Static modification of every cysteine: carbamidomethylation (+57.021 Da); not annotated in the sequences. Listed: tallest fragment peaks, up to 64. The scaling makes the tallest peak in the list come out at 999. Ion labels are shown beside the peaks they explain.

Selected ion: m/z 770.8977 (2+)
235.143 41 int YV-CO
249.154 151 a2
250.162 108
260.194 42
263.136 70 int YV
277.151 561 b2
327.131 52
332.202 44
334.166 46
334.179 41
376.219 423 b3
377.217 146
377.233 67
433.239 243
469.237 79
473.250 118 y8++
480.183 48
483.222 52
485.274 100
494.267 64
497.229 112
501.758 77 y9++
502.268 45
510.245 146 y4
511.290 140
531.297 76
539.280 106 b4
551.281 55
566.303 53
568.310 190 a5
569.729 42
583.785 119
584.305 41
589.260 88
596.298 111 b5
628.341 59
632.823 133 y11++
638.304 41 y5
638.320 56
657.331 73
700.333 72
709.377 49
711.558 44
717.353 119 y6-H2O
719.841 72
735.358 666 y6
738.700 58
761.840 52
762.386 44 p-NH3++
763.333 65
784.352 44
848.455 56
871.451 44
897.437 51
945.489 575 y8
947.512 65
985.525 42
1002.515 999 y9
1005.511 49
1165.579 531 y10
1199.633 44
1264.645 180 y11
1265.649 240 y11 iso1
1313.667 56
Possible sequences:
1. LYVYGPLPQTFDK (prob. 0.99)
Modifications: none
Elemental formula: C75H109N15O20
Neutral mass: 1539.781 Da
Residues whose order the peaks leave open: L1-Y2, P6-L7, T10-K13

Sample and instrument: Conditions of this sample: organism: Macaca fascicularis; material: sperm. The protein sample was treated with trypsin for digestion. Measured on timsTOF Pro.